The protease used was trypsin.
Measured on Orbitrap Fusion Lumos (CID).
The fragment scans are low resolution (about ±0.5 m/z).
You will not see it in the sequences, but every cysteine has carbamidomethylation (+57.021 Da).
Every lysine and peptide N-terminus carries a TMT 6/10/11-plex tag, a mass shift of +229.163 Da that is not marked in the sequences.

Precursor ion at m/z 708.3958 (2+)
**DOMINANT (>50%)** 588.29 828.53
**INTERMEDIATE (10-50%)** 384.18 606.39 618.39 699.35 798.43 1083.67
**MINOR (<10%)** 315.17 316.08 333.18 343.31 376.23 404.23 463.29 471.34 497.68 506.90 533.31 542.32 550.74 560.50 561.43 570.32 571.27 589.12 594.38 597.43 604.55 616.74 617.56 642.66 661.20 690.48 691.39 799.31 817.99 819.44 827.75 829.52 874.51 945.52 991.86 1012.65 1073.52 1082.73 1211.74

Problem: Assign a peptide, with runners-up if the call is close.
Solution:
#1 LQFPLPSAQW [confident]

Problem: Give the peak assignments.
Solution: 333.18 y2+, 404.23 y3+, 588.29 y5+, 798.43 y7+, 945.52 y8+, 471.34 b2+, 618.39 b3+, 828.53 b5+, 1012.65 b7+, 1083.67 b8+, 1211.74 b9+, 571.27 y5-NH3+, 699.35 precursor-H2O++, 589.12 y5+ iso1, 799.31 y7+ iso1, 829.52 b5+ iso1

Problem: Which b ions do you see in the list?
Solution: b2, b3, b5, b7, b8 and b9.